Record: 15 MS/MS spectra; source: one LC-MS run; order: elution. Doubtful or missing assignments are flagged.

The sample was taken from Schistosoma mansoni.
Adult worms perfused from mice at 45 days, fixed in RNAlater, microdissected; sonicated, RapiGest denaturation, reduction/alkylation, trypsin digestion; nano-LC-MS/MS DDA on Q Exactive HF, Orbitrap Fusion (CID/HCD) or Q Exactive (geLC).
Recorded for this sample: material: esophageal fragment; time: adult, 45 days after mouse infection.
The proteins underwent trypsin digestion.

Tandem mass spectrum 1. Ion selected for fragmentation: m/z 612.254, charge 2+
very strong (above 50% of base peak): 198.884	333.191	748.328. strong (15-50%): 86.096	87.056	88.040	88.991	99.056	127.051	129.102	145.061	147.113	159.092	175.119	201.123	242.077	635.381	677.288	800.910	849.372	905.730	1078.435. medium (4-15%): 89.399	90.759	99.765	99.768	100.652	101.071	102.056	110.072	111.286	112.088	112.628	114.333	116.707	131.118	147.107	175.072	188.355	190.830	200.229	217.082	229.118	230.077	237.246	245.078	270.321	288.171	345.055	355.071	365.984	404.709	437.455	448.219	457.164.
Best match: GSDNTANDDWK via the M+1 peak
Est. probability: 0.99
Could also be: -
Chemical formula: C49H71N15O22
Monoisotopic mass: 1221.4898 Da
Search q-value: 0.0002
Peak labels:
- immonium N, 87.06
- immonium D, 88.04
- b2-18, 127.05
- y1-18, 129.10
- b2, 145.06
- y1, 147.11
- immonium W, 159.09
- b3-18, 242.08
- y2, 333.19
- y3, 448.22
- b5-18, 457.16
- y5, 677.29
- y6, 748.33
- y7, 849.37
- y9, 1078.44

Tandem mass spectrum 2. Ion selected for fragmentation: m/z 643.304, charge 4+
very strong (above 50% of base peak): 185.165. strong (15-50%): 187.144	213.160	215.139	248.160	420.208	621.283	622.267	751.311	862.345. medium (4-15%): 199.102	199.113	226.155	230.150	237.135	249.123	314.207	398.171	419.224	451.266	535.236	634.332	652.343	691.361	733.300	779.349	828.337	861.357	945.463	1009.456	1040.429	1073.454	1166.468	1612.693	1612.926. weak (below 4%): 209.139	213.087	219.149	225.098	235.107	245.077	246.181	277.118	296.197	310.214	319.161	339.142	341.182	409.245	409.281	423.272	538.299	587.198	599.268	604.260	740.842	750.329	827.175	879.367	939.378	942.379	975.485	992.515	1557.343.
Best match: VITIVHSNPKDEENDQESDGN(+0.98)TK
Est. probability: 0.90
Could also be: -
Chemical formula: C105H168N30O45
Monoisotopic mass: 2569.1780 Da
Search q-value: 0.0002
Peak labels:
- a2, 185.17
- int. IT-28, 187.14
- int. VH-28, 209.14
- b2, 213.16
- int. IT, 215.14
- int. HS, 225.10
- int. PK, 226.16
- y2-18, 230.15
- int. VH, 237.14
- int. DE, 245.08
- y2, 248.16
- b3-18, 296.20
- b3, 314.21
- int. HSN, 339.14
- int. PKD, 341.18
- b4-18, 409.28
- y4, 420.21
- int. TIVH, 451.27
- y5, 535.24
- int. PKDEE, 599.27
- y6-18, 604.26
- y6, 622.27
- y7-18, 733.30
- y7, 751.31
- y8-18, 861.36
- y8-17, 862.35
- y8, 879.37

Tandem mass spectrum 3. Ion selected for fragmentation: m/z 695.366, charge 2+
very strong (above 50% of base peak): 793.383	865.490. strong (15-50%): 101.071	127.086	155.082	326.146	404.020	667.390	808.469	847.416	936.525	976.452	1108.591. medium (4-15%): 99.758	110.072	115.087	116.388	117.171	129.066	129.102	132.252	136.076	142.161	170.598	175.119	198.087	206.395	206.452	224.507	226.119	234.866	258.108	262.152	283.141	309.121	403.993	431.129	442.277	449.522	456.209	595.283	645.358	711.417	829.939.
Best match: GPQGNAGPP(+15.99)GVIGPR
Est. probability: 0.70
Could also be: none of these - 0.30
Peak labels:
- immonium Q, 101.07
- a2, 127.09
- b2, 155.08
- y1, 175.12
- int. AGP, 226.12
- b3, 283.14
- y4, 442.28
- y7, 711.42
- y8, 808.47
- y9, 865.49
- y10, 936.53

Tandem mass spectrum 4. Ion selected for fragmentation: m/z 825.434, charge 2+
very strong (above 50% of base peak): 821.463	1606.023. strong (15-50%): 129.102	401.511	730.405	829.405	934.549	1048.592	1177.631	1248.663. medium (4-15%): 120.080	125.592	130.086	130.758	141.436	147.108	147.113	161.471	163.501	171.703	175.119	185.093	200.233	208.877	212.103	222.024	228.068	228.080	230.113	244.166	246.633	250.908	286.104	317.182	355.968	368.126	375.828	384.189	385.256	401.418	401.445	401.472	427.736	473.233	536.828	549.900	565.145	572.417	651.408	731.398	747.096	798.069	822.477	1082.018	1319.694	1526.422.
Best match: (+57.02)-ATTAAENLPTTHPIR
Est. probability: 0.65
Could also be: none of these - 0.35
Peak labels:
- y1, 175.12
- b2-18, 212.10
- b2, 230.11
- b4-18, 384.19
- y3, 385.26
- b5, 473.23
- y7, 821.46
- b8, 829.41
- y8, 934.55
- y9, 1048.59
- y10, 1177.63
- y11, 1248.66
- y12, 1319.69

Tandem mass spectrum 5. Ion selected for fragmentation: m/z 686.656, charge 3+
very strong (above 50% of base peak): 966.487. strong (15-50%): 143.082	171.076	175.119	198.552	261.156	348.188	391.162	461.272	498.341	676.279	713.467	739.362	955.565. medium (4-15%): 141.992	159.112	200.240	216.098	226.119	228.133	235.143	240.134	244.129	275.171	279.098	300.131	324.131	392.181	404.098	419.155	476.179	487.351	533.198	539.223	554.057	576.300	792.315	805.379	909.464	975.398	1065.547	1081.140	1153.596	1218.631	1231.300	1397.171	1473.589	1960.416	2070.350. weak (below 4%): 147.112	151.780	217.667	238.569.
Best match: (+57.02)-GTHGEHTESVGGIYDLSNK
Est. probability: 0.70
Could also be: none of these - 0.30
Peak labels:
- y1, 147.11
- b2, 216.10
- int. GGI, 228.13
- y2-17, 244.13
- y2, 261.16
- int. YD, 279.10
- int. HGE, 324.13
- y3, 348.19
- int. IYD, 392.18
- y4, 461.27
- b5, 539.22
- y5, 576.30
- b6, 676.28
- y6, 739.36
- y8, 909.46
- y9, 966.49
- b9-18, 975.40
- y10, 1065.55

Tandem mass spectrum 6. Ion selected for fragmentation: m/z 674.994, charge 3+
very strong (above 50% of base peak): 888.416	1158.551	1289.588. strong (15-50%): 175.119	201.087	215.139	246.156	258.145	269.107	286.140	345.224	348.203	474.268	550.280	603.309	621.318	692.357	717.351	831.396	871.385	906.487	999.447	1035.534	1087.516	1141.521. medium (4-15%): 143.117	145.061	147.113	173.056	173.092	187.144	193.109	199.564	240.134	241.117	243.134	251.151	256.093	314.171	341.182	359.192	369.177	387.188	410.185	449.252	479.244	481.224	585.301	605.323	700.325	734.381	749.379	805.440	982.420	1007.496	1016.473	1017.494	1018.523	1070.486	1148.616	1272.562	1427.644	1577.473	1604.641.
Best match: N(+0.98)GLTPLHMAAQGNNEEVAR
Est. probability: 0.95
Could also be: -
Chemical formula: C83H135N27O30S
Monoisotopic mass: 2021.9589 Da
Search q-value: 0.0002
Peak labels:
- a2, 145.06
- b2, 173.06
- y1, 175.12
- int. LT-28, 187.14
- int. LT, 215.14
- y2, 246.16
- int. LH, 251.15
- a3, 258.15
- int. HM, 269.11
- b3, 286.14
- y3, 345.22
- int. PLH, 348.20
- a4, 359.19
- b4-18, 369.18
- b4, 387.19
- int. TPLH, 449.25
- y4, 474.27
- int. PLHM, 479.24
- int. PLHMA, 550.28
- y5-18, 585.30
- y5, 603.31
- int. PLHMAA, 621.32
- y6-17, 700.33
- y6, 717.35
- b7, 734.38
- y7, 831.40
- y8-17, 871.39
- y8, 888.42
- y9-17, 999.45
- b10, 1007.50
- y9, 1016.47
- y10-17, 1070.49
- y10, 1087.52
- y11-17, 1141.52
- y11, 1158.55
- y12-17, 1272.56
- y12, 1289.59

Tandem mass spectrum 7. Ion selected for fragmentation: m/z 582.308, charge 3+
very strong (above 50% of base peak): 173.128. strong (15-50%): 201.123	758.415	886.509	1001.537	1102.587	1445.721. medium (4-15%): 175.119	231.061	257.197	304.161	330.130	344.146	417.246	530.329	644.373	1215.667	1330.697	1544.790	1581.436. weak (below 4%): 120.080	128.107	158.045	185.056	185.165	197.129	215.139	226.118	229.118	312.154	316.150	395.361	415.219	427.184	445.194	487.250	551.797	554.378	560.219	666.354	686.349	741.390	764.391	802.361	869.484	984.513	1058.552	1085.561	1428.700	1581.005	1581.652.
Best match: SLVN(+0.98)DLTDKNNLLER
Est. probability: 0.99
Could also be: -
Chemical formula: C73H125N21O28
Monoisotopic mass: 1743.9003 Da
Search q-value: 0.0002
Peak labels:
- a2, 173.13
- y1, 175.12
- int. LT-18, 197.13
- b2, 201.12
- int. LT, 215.14
- int. DL, 229.12
- int. N(+0.98)D, 231.06
- y2, 304.16
- int. VN(+0.98)D, 330.13
- int. N(+0.98)DL, 344.15
- b4, 415.22
- y3, 417.25
- int. N(+0.98)DLT, 445.19
- y4, 530.33
- y9^2+, 551.80
- y5, 644.37
- y6-17, 741.39
- y6, 758.42
- y13-17^2+, 764.39
- y7-17, 869.48
- y7, 886.51
- y8-17, 984.51
- y8, 1001.54
- y9-17, 1085.56
- y9, 1102.59
- y10, 1215.67
- y11, 1330.70
- y12-17, 1428.70
- y12, 1445.72
- y13, 1544.79

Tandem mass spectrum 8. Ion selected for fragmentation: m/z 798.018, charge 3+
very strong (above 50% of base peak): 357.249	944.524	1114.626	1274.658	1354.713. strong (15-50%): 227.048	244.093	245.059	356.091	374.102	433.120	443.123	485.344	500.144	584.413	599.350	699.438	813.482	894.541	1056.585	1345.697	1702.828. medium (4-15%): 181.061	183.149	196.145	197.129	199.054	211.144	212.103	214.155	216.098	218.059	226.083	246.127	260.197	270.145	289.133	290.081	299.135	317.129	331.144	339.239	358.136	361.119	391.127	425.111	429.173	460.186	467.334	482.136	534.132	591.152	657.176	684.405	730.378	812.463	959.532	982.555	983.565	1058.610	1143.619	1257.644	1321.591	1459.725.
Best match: C(+39.99)TEC(+57.02)GVNENAC(+57.02)GLMNDVKPLK
Est. probability: 0.75
Could also be: none of these - 0.25
Peak labels:
- int. PL-28, 183.15
- int. PL, 211.14
- int. NE-28, 216.10
- int. C(+57.02)G, 218.06
- int. NE-18, 226.08
- b2-18, 227.05
- int. NE, 244.09
- b2, 245.06
- y2, 260.20
- int. EC(+57.02), 290.08
- int. C(+57.02)GV, 317.13
- int. C(+57.02)GL, 331.14
- y3-18, 339.24
- b3-18, 356.09
- y3, 357.25
- int. NEN, 358.14
- int. MND, 361.12
- b3, 374.10
- int. TEC(+57.02), 391.13
- int. NENA, 429.17
- int. MNDV, 460.19
- y4-18, 467.33
- y4, 485.34
- b4, 534.13
- y5, 584.41
- b5, 591.15
- y6, 699.44
- y13^2+, 730.38
- y7, 813.48
- y8, 944.52
- y10, 1114.63
- y11-17, 1257.64
- y11, 1274.66
- y12, 1345.70
- y13, 1459.73
- y15, 1702.83

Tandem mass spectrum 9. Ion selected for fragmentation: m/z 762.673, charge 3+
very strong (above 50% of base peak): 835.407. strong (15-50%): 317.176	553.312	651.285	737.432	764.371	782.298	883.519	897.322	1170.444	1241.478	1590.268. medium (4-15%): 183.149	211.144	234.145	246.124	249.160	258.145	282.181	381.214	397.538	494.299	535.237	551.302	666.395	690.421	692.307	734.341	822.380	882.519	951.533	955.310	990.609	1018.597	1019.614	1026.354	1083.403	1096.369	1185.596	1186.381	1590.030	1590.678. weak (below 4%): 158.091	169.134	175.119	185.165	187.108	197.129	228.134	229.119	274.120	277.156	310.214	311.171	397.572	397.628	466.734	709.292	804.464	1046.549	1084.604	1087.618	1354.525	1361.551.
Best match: RVS(+79.97)LDIAPLASWDSC(+57.02)SGDEK
Est. probability: 0.95
Could also be: -
Chemical formula: C93H149N26O37PS
Monoisotopic mass: 2285.0035 Da
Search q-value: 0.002
Peak labels:
- int. PL-28, 183.15
- int. PL, 211.14
- int. LD, 229.12
- int. SW-28, 246.12
- y2-18, 258.15
- int. SW, 274.12
- b5-98^2+, 277.16
- int. IAP, 282.18
- b8^2+, 466.73
- y5, 535.24
- b5-98, 553.31
- b5, 651.29
- b6-98, 666.40
- b7-98, 737.43
- b6, 764.37
- y7, 782.30
- b7, 835.41
- y8, 897.32
- b10-98, 1018.60
- y9, 1083.40
- y10, 1170.44
- b11-18, 1185.60
- y11, 1241.48

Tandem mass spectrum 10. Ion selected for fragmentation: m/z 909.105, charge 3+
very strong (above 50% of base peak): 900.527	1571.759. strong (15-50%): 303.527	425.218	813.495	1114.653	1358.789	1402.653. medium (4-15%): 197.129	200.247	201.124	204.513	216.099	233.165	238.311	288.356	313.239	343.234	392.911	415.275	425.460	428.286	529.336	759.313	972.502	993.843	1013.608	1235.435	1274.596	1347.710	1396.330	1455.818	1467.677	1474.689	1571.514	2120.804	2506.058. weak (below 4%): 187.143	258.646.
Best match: M(+15.99)AENTAC(+57.02)SEVC(+57.02)PPFTISGANAVLLR via the M+1 peak
Est. probability: 0.75
Could also be: MAENTAC(+57.02)SEVC(+57.02)P(+15.99)PFTISGANAVLLR via the M+1 peak - 0.10; none of these - 0.15
Positional isomers that this scan does not fully resolve.
Peak labels (best match):
- int. IS, 201.12
- int. NT, 216.10
- y8, 813.50
- y9, 900.53
- y10, 1013.61
- y11, 1114.65
- y13, 1358.79
- y14, 1455.82

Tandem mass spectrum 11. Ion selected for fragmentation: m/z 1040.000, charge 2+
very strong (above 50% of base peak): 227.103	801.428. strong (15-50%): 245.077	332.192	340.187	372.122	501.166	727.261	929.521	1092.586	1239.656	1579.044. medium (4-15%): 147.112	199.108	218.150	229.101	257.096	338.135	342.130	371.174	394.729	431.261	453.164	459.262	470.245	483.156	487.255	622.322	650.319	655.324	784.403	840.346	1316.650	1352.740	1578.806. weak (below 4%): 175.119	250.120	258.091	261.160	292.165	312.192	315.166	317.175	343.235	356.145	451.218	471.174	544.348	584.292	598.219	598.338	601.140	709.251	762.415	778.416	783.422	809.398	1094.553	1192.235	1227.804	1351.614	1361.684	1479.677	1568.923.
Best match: C(+39.99)LDEPELFYKPC(+57.02)IVNAK
Est. probability: 0.75
Could also be: none of these - 0.25
Peak labels:
- y1, 147.11
- int. EP-28, 199.11
- y2, 218.15
- int. EP, 227.10
- a2, 229.10
- int. DE, 245.08
- b2, 257.10
- int. PC(+57.02), 258.09
- int. LF, 261.16
- int. YK, 292.17
- y3-17, 315.17
- y3, 332.19
- int. EPE-18, 338.14
- int. PEL, 340.19
- int. DEP, 342.13
- int. EPE, 356.15
- int. PC(+57.02)I, 371.17
- b3, 372.12
- y4, 431.26
- int. PC(+57.02)IV, 470.25
- int. DEPE, 471.17
- b4-18, 483.16
- int. PELF, 487.26
- b4, 501.17
- y5, 544.35
- b5, 598.22
- int. PELFY, 650.32
- int. PC(+57.02)IVNA, 655.32
- b6-18, 709.25
- b6, 727.26
- int. PELFYK, 778.42
- y7-17, 784.40
- y7, 801.43
- b7, 840.35
- y8, 929.52
- y9, 1092.59
- y10, 1239.66
- y11, 1352.74

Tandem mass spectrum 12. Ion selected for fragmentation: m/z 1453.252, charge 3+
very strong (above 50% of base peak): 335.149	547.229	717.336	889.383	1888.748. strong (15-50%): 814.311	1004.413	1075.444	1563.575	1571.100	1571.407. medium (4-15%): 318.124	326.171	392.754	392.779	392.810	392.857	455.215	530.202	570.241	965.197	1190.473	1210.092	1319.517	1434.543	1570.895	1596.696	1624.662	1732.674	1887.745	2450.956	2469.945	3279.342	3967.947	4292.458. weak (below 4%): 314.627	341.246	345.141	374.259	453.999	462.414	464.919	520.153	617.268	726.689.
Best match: TQDSDWDGLLNHVDEDDDNDGIPDIEDEDAN(+0.98)GDGIPDC(+57.02)R
Est. probability: 0.90
Could also be: -
Chemical formula: C175H257N49O80S
Monoisotopic mass: 4356.7269 Da
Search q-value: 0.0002
Peak labels:
- y2-17, 318.12
- int. IPD, 326.17
- y2, 335.15
- b3, 345.14
- int. PDIE, 455.22
- y4-17, 530.20
- y4, 547.23
- int. PDIED, 570.24
- y6, 717.34
- y8, 889.38
- y9, 1004.41
- y10, 1075.44
- y11, 1190.47
- y12, 1319.52
- y13, 1434.54
- y14, 1563.58
- b14, 1596.70
- y17, 1888.75

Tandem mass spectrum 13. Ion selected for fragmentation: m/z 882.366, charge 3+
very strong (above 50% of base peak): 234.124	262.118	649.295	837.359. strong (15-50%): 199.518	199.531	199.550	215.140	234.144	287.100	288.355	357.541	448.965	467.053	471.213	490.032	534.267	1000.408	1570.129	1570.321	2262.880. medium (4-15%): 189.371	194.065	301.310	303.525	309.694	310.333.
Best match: NFFDSGDDNLFGGSATYGMN(+0.98)GGWSK
Est. probability: 0.90
Could also be: -
Chemical formula: C116H157N29O41S
Monoisotopic mass: 2644.0812 Da
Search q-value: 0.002
Peak labels:
- a2, 234.12
- y2, 234.14
- b2, 262.12
- y5, 534.27
- y6, 649.30
- y8, 837.36
- y9, 1000.41

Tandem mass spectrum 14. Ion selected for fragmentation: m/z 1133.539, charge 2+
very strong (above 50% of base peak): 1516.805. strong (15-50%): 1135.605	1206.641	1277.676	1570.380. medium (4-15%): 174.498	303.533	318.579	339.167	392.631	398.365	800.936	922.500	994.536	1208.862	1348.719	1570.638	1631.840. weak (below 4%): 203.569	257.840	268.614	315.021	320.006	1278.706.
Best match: NGSMGGMN(+0.98)PAAAAAAAVLAAEYTR
Est. probability: 0.60
Could also be: NGSMGGMNPAAAAAAAVLAAEYTR via the M+1 peak - 0.15; N(+0.98)GSMGGMNPAAAAAAAVLAAEYTR - 0.15
A deamidated peptide is hard to tell from a heavier isotope of the unmodified one.
Peak labels (best match):
- y8, 922.50
- y11, 1135.61
- y12, 1206.64
- y13, 1277.68
- y14, 1348.72
- y16, 1516.81
- y17, 1631.84

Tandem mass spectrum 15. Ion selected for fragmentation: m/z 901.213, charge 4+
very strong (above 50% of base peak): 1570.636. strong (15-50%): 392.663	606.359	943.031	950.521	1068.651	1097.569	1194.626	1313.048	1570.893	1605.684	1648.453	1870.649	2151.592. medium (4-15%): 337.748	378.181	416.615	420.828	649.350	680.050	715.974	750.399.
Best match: LLHELPSASFIRN(+0.98)YLSAFAC(+57.02)NPFTVTSSQLSK via the M+2 peak
Est. probability: 0.30
Could also be: LLHELPSASFIRNYLSAFAC(+57.02)N(+0.98)PFTVTSSQLSK via the M+2 peak - 0.20; LLHELPSASFIRNYLSAFAC(+57.02)NPFTVTSSQLSK via the M+3 peak - 0.10; none of these - 0.40
A deamidated peptide is hard to tell from a heavier isotope of the unmodified one.
Peak labels (best match):
- b5, 606.36
- y6, 649.35
- y7, 750.40
- y9, 950.52
- y10, 1097.57
- y11, 1194.63